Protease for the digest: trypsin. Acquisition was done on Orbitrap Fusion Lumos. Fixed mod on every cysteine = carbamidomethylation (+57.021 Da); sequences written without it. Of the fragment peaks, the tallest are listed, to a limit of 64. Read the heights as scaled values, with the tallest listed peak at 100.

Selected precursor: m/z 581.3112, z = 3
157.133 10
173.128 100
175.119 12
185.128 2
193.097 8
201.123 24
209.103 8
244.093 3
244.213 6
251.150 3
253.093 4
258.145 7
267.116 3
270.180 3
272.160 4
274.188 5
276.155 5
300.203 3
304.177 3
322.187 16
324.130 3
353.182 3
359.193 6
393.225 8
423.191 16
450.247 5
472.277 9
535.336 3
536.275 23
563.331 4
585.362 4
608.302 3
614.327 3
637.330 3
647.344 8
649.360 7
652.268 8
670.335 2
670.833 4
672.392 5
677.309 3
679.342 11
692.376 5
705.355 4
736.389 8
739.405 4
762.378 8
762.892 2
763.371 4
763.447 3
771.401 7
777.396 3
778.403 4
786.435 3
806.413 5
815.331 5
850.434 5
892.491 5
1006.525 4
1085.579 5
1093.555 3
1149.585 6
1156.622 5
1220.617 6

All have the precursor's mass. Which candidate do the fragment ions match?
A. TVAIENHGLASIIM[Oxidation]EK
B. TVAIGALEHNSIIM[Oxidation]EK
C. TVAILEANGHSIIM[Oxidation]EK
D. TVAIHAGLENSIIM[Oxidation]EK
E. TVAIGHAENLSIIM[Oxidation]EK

D fits best. Number of matched b and y ions: 11 for A, 13 for B, 11 for C, 16 for D and 11 for E.

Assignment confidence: 99%
Fragment assignments: 276.155: y2, 423.191: y3, 536.275: y4, 649.360: y5, 736.389: y6, 850.434: y7, 1149.585: y10, 1220.617: y11, 679.342: y12^2, 771.401: y14^2, 201.123: b2, 272.160: b3, 763.447: b8, 892.491: b9, 1006.525: b10, 1093.555: b11, 258.145: y2-H2O, 359.193: y3-CH4SO, 472.277: y4-CH4SO, 585.362: y5-CH4SO, 672.392: y6-CH4SO, 786.435: y7-CH4SO, 1085.579: y10-CH4SO, 1156.622: y11-CH4SO, 647.344: y12-CH4SO^2, 670.335: y12-H2O^2, 670.833: y12-NH3^2, 739.405: y14-CH4SO^2, 762.892: y14-NH3^2, 173.128: a2, 157.133: internal AI-CO, 185.128: internal AI, 209.103: internal HA, 244.093: internal EN, 251.150: internal IH, 322.187: internal AIH, 393.225: internal AIHA
Likely co-fragmented peptide: DHAGVGDYYGPFDAQK (3+, m/z 580.59): 253.093: b2, 324.130: b3, 608.302: y5, 652.268: b7, 705.355: y6, 762.378: y7, 815.331: b8